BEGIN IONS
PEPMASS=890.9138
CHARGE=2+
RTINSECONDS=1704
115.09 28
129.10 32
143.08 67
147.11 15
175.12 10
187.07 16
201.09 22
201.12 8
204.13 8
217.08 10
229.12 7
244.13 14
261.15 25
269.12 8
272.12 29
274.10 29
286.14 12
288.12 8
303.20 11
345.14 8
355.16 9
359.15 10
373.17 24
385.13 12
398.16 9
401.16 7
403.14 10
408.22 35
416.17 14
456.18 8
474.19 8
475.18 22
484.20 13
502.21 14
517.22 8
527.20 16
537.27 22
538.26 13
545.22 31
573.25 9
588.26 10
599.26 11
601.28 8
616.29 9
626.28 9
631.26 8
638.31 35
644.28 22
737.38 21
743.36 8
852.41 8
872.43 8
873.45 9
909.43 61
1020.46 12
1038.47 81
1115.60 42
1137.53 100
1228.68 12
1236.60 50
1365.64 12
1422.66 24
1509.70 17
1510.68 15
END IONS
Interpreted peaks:
  115.09 a2
  129.10 y1-H2O
  143.08 b2
  147.11 y1
  187.07 int(GE)
  201.09 int(AE)
  201.12 int(VT)
  217.08 int(ES)
  229.12 int(EV)
  244.13 a3
  261.15 y2
  272.12 b3
  274.10 int(ESG)
  286.14 int(GEV)
  288.12 int(AES)
  345.14 int(AESG)
  359.15 b4
  373.17 int(SGEV)
  398.16 b5-H2O
  401.16 int(VEGD)
  403.14 int(ESGE)
  408.22 y3
  416.17 b5
  517.22 a6
  527.20 b6-H2O
  537.27 y4
  545.22 b6
  616.29 a7
  626.28 b7-H2O
  638.31 y5
  644.28 b7
  737.38 y6
  743.36 b8
  852.41 y7
  909.43 y8
  1020.46 y9-H2O
  1038.47 y9
  1137.53 y10
  1236.60 y11
  1365.64 y12
  1422.66 y13
  1509.70 y14
Match: AAESGEVVEGDVTEFNK
Match confidence: 99%
Modified residues: none | Formula: C75H117N19O31 | Precursor error: -1.8 ppm | Explained intensity: 79% | Cleavages seen: 15 of 16 | Neutral mass: 1779.813 Da | Residues the ladder does not order: none

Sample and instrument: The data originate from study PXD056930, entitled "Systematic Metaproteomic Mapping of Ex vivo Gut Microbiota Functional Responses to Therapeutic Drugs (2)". Conditions of this sample: organism: human gut metagenome; material: feces (ex vivo cultured gut microbiota). Enzyme used for proteolysis: trypsin. Recorded with HCD fragmentation (instrument: Orbitrap Exploris 480).